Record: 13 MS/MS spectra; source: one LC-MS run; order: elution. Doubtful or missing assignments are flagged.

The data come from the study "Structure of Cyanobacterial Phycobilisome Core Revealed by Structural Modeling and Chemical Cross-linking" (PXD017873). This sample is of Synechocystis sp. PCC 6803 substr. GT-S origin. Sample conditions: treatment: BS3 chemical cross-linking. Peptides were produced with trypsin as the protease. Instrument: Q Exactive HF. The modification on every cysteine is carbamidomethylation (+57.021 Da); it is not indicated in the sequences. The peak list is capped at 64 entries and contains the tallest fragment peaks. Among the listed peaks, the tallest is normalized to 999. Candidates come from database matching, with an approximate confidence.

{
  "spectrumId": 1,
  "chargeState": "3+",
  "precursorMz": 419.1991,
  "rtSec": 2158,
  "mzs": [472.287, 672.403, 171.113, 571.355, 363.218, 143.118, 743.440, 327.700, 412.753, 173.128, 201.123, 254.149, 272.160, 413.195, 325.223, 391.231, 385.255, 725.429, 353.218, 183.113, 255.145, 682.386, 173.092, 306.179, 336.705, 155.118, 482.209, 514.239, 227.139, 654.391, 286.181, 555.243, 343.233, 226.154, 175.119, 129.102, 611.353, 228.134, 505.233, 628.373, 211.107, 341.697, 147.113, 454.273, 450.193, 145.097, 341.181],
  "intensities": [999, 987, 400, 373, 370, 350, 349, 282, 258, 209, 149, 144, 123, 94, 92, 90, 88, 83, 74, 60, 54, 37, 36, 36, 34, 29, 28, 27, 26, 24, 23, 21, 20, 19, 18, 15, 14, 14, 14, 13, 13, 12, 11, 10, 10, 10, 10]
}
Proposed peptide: none found
Precursor neutral mass: 1254.575 Da

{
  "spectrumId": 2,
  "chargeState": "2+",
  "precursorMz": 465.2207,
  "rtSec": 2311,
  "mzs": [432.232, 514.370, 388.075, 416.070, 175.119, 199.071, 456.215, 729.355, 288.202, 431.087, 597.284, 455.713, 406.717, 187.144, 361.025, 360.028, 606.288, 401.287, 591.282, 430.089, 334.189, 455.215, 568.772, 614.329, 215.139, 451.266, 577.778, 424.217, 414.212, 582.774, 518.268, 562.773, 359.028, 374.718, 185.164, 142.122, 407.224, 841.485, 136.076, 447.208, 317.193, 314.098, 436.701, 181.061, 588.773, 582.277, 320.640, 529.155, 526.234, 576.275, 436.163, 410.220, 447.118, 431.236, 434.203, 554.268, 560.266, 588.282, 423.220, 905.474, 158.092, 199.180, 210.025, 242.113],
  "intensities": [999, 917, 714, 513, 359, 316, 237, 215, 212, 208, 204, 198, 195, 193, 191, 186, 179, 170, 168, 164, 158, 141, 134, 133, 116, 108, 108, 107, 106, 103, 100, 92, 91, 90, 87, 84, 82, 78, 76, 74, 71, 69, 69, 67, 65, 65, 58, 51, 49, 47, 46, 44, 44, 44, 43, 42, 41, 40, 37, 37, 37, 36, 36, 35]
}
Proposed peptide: DM[+15.9949]EIILR with an aluminium ion in place of three protons (+23.958 Da); the site is not settled, 90%
Precursor neutral mass: 928.427 Da
Fragment annotation:
| m/z | ion |
|---|---|
| 158.092 | y1-NH3 |
| 175.119 | y1 |
| 199.071 | b2-CH4SO |
| 288.202 | y2 |
| 334.189 | y5++ |
| 388.075 | a3 |
| 401.287 | y3 |
| 416.070 | b3 |
| 456.215 | parent-H2O++ |
| 514.370 | y4 |
| 529.155 | b4 |

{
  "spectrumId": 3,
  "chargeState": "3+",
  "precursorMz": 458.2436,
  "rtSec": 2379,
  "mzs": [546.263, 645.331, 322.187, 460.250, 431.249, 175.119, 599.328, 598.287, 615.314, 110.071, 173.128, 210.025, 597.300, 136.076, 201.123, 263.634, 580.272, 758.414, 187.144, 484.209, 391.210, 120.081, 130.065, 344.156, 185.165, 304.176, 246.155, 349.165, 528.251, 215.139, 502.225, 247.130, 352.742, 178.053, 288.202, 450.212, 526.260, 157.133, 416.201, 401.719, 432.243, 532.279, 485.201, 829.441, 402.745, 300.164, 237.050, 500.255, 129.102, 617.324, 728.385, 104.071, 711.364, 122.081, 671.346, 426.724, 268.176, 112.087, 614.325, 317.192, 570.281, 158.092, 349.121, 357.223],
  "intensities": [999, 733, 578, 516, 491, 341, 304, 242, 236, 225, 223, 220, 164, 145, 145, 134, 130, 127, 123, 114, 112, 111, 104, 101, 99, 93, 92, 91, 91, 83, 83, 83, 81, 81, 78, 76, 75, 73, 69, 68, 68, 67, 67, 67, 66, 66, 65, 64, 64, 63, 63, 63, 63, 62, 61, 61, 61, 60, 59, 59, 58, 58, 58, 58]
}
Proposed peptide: ITGNASAIVS[+27.9949]NAAR, 90%
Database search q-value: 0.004 | Precursor neutral mass: 1371.709 Da | Stretches of unproven order: I1-T2, G3-A7, S10-N11
Fragment annotation:
| m/z | ion |
|---|---|
| 112.087 | imm R-NH3 |
| 158.092 | y1-NH3 |
| 175.119 | y1 |
| 187.144 | a2 |
| 215.139 | b2 |
| 246.155 | y2 |
| 300.164 | y3-NH3 |
| 317.192 | y3 |
| 344.156 | int TGNA |
| 526.260 | b6-H2O |
| 528.251 | y5-H2O |
| 546.263 | y5 |
| 597.300 | b7-H2O |
| 598.287 | b7-NH3 |
| 615.314 | b7 |
| 645.331 | y6 |
| 711.364 | b8-NH3 |
| 728.385 | b8 |
| 758.414 | y7 |

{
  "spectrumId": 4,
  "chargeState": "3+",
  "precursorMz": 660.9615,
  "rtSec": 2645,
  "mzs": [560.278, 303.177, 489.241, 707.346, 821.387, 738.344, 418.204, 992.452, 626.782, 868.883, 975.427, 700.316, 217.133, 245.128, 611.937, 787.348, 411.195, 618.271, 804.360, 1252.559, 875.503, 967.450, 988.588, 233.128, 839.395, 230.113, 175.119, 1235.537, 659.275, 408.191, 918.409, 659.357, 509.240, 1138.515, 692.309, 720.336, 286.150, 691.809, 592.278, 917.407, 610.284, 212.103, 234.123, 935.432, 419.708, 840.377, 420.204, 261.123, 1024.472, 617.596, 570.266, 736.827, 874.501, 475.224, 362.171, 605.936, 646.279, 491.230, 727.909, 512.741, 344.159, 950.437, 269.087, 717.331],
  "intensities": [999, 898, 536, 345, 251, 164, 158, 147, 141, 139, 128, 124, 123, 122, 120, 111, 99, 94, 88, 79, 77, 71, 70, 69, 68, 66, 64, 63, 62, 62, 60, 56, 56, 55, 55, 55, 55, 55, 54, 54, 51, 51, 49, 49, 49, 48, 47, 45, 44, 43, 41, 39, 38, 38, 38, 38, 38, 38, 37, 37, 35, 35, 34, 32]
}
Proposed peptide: no confident match
Precursor neutral mass: 1979.863 Da

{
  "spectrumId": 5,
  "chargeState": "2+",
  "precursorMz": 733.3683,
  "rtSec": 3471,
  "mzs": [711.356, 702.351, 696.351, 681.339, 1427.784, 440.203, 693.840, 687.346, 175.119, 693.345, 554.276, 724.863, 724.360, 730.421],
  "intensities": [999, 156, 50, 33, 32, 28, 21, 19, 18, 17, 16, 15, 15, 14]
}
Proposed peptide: SLGTPIEAVAQSVR + a calcium ion in place of two protons (+37.947 Da) (site open), 40%
Precursor neutral mass: 1464.722 Da
Fragment annotation:
| m/z | ion |
|---|---|
| 175.119 | y1 |
| 440.203 | y8-H2O++ |
| 554.276 | y10++ |
| 681.339 | y13-NH3++ |
| 724.360 | parent-H2O++ |
| 724.863 | parent-NH3++ |
| 730.421 | y7 |

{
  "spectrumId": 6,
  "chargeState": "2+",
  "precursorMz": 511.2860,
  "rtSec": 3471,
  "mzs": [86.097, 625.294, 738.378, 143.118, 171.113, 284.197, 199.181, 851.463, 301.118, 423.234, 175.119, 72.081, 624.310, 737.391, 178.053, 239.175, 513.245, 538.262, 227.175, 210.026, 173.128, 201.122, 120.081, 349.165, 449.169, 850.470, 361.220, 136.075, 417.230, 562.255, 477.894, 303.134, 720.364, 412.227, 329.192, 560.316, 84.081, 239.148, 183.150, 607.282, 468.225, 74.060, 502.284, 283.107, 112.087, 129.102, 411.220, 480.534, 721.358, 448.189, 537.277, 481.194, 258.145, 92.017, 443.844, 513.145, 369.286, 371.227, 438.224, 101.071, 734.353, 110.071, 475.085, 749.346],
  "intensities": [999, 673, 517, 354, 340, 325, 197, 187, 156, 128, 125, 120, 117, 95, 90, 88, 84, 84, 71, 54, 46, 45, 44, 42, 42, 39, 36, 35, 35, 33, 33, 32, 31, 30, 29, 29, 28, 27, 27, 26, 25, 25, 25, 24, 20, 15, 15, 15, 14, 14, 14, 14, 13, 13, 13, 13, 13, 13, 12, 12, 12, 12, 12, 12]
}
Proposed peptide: GLLLSN[+0.9840]TFR, 99%
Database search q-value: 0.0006 | Precursor neutral mass: 1020.557 Da | Stretches of unproven order: G1-L2, T7-F8
Fragment annotation:
| m/z | ion |
|---|---|
| 74.060 | imm T |
| 86.097 | imm L/I |
| 112.087 | imm R-NH3 |
| 120.081 | imm F |
| 143.118 | a2 |
| 171.113 | b2 |
| 173.128 | int LS-CO |
| 175.119 | y1 |
| 199.181 | int LL-CO |
| 201.122 | int LS |
| 227.175 | int LL |
| 284.197 | b3 |
| 417.230 | y7-H2O++ |
| 423.234 | y3 |
| 502.284 | parent-H2O++ |
| 538.262 | y4 |
| 607.282 | y5-H2O |
| 625.294 | y5 |
| 720.364 | y6-H2O |
| 721.358 | y6-NH3 |
| 738.378 | y6 |
| 851.463 | y7 |

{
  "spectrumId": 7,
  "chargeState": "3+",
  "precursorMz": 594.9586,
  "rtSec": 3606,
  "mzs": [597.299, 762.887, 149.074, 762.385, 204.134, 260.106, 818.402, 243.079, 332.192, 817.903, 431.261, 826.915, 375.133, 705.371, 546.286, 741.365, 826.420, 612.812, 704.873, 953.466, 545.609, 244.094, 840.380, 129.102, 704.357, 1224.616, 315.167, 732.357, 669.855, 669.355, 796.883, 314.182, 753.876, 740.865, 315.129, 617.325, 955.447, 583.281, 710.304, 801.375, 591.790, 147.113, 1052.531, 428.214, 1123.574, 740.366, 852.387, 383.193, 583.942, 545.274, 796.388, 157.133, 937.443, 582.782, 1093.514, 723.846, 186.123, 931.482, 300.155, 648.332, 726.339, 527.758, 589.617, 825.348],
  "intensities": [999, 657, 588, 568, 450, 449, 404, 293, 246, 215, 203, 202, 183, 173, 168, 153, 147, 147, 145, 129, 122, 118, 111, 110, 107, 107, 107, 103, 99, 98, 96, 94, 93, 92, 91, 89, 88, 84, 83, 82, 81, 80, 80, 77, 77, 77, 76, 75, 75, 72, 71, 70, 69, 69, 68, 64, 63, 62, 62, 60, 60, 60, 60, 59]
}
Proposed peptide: unidentified
Precursor neutral mass: 1781.854 Da

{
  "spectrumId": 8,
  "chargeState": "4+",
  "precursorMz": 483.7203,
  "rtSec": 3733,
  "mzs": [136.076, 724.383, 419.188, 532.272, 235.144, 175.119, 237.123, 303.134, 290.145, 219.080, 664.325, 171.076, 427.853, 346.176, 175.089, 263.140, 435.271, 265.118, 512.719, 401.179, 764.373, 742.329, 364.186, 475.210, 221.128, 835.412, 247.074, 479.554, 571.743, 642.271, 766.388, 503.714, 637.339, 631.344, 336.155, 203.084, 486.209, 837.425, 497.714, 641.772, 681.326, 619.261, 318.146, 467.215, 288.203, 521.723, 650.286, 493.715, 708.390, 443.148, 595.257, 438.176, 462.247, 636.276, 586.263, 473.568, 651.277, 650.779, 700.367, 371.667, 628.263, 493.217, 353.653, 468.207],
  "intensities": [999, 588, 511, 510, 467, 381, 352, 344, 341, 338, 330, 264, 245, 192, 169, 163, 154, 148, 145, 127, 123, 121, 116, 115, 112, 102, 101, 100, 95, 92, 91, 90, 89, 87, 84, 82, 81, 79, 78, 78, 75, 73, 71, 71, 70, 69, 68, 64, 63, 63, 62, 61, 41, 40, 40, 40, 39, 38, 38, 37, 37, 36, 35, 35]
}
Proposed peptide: unidentified
Precursor neutral mass: 1930.852 Da

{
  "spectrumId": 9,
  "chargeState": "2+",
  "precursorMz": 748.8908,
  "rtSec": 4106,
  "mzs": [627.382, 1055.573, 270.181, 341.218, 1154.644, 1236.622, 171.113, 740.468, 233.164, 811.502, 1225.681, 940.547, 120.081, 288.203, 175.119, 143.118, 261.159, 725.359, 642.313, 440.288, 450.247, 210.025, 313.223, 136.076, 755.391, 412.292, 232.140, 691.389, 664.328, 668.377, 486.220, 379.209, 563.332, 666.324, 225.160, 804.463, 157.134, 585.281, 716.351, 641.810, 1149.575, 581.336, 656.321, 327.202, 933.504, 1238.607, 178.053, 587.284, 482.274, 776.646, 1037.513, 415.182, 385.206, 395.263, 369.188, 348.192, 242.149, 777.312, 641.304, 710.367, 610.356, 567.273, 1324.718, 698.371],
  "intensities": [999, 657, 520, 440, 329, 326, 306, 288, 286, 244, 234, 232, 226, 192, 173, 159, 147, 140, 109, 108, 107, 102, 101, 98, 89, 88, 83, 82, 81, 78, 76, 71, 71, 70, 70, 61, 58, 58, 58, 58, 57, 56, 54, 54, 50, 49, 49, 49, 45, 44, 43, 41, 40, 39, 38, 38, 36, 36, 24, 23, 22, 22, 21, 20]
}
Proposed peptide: FLSS[+27.9949]TELQIAFGR, 70%; else FLSST[+27.9949]ELQIAFGR, 20%
Precursor neutral mass: 1495.767 Da
Fragment annotation (first sequence):
| m/z | ion |
|---|---|
| 120.081 | imm F |
| 175.119 | y1 |
| 232.140 | y2 |
| 233.164 | a2 |
| 261.159 | b2 |
| 348.192 | b3 |
| 379.209 | y3 |
| 450.247 | y4 |
| 563.332 | y5 |
| 691.389 | y6 |
| 1236.622 | y11 |

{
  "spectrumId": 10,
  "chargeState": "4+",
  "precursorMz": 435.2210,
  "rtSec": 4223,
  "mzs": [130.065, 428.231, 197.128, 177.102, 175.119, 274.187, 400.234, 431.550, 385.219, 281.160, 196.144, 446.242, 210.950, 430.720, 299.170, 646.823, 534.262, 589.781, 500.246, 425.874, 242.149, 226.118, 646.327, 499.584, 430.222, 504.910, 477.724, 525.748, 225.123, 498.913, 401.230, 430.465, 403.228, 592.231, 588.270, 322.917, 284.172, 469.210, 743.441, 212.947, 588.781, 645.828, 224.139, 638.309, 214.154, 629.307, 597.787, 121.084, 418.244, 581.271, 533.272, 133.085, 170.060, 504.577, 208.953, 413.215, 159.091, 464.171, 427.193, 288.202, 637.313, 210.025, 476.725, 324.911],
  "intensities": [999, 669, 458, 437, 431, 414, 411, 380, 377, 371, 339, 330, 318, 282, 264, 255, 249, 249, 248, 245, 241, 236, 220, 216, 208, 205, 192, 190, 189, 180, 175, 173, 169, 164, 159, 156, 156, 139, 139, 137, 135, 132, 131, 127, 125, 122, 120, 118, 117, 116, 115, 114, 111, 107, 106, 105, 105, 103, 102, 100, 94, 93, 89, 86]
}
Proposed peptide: QLGFPQIVWQNEVR + an aluminium ion in place of three protons (+23.958 Da) (site open), 90%
Precursor neutral mass: 1736.855 Da
Fragment annotation:
| m/z | ion |
|---|---|
| 159.091 | imm W |
| 175.119 | y1 |
| 214.154 | a2 |
| 224.139 | b2-H2O |
| 225.123 | b2-NH3 |
| 242.149 | b2 |
| 274.187 | y2 |
| 281.160 | b3-H2O |
| 299.170 | b3 |
| 418.244 | a4 |
| 427.193 | y3 |
| 428.231 | b4-H2O |
| 430.720 | parent-H2O++++ |
| 446.242 | b4 |
| 469.210 | y7-NH3++ |
| 477.724 | y7++ |
| 525.748 | y8-NH3++ |
| 534.262 | y8++ |
| 589.781 | y9-NH3++ |
| 638.309 | y10-NH3++ |
| 646.823 | y10++ |

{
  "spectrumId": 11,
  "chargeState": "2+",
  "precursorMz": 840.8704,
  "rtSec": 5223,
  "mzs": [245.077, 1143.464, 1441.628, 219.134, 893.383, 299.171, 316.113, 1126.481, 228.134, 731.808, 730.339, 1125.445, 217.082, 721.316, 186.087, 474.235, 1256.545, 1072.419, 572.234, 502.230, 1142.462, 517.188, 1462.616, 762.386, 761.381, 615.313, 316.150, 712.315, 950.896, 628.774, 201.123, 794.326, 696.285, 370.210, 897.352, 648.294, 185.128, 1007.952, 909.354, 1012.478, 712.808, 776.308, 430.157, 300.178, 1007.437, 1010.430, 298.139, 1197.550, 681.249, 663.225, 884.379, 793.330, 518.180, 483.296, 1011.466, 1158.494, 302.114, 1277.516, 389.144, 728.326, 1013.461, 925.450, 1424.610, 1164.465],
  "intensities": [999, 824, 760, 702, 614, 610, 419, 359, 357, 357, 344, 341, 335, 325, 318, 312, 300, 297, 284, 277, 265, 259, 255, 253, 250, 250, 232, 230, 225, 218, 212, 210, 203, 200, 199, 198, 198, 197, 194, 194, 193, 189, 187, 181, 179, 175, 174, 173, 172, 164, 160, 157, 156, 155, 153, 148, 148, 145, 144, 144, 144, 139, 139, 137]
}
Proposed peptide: DEANSYLDYAINALS plus a sodium ion in place of a proton (+21.982 Da), site not determined, 90%
Precursor neutral mass: 1679.726 Da
Fragment annotation:
| m/z | ion |
|---|---|
| 201.123 | y2-H2O |
| 217.082 | a2 |
| 219.134 | y2 |
| 245.077 | b2 |
| 299.171 | int AIN |
| 316.113 | b3 |
| 370.210 | int AINA |
| 430.157 | b4 |
| 517.188 | b5 |
| 663.225 | b6-NH3 |
| 776.308 | b7-NH3 |
| 793.330 | b7 |
| 1277.516 | b11 |
| 1462.616 | b13 |

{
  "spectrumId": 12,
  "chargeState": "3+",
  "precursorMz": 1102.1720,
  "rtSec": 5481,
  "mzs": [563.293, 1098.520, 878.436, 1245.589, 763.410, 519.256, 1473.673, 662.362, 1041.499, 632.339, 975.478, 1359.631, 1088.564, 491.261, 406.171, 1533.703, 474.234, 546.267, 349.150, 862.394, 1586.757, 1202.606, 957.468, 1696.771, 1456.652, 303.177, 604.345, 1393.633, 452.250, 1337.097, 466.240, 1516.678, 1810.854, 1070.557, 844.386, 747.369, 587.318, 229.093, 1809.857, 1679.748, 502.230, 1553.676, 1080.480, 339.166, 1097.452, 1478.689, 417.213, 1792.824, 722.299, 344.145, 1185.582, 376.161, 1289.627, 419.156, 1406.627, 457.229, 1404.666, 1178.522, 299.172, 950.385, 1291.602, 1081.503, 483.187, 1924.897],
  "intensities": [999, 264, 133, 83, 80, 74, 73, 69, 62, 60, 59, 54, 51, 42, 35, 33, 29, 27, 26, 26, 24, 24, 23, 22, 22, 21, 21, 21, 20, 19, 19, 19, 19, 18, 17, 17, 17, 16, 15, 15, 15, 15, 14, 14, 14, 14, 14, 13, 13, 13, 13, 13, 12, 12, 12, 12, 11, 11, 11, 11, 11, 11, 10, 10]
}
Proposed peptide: no confident match
Precursor neutral mass: 3303.494 Da

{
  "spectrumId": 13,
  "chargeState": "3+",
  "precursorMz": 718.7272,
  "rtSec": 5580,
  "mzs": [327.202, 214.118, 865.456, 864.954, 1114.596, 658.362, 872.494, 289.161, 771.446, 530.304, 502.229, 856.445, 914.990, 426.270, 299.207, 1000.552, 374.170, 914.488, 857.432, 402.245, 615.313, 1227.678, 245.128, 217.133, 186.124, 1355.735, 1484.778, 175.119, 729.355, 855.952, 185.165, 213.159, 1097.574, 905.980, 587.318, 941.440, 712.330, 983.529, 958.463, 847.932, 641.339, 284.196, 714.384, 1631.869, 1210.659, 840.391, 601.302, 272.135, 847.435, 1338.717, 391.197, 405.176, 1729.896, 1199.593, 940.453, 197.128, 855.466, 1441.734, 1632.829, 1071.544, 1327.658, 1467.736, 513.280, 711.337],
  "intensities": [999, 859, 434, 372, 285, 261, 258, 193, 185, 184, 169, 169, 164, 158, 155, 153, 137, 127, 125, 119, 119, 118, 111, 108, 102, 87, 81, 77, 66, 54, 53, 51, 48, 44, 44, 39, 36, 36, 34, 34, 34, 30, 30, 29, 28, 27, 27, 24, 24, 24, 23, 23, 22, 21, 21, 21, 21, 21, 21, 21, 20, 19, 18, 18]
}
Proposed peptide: [+43.0058]-AVIVPFEQLNQTLQQINR, 85%
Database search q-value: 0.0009 | Precursor neutral mass: 2153.160 Da | Stretches of unproven order: A1-V2, P5-F6
Fragment annotation:
| m/z | ion |
|---|---|
| 175.119 | y1 |
| 185.165 | int VI-CO |
| 186.124 | a2 |
| 197.128 | int VP |
| 213.159 | int VI |
| 214.118 | b2 |
| 217.133 | int PF-CO |
| 245.128 | int PF |
| 272.135 | y2-NH3 |
| 289.161 | y2 |
| 299.207 | a3 |
| 327.202 | b3 |
| 374.170 | int PFE |
| 402.245 | y3 |
| 405.176 | int FEQ |
| 426.270 | b4 |
| 502.229 | int PFEQ |
| 513.280 | y4-NH3 |
| 530.304 | y4 |
| 615.313 | int PFEQL |
| 641.339 | y5-NH3 |
| 658.362 | y5 |
| 729.355 | int PFEQLN |
| 771.446 | y6 |
| 855.466 | y7-NH3 |
| 855.952 | y14-H2O++ |
| 856.445 | y14-NH3++ |
| 864.954 | y14++ |
| 865.456 | y14++ isotope |
| 872.494 | y7 |
| 905.980 | y15-NH3++ |
| 914.488 | y15++ |
| 914.990 | y15++ isotope |
| 983.529 | y8-NH3 |
| 1000.552 | y8 |
| 1097.574 | y9-NH3 |
| 1114.596 | y9 |
| 1210.659 | y10-NH3 |
| 1227.678 | y10 |
| 1338.717 | y11-NH3 |
| 1355.735 | y11 |
| 1484.778 | y12 |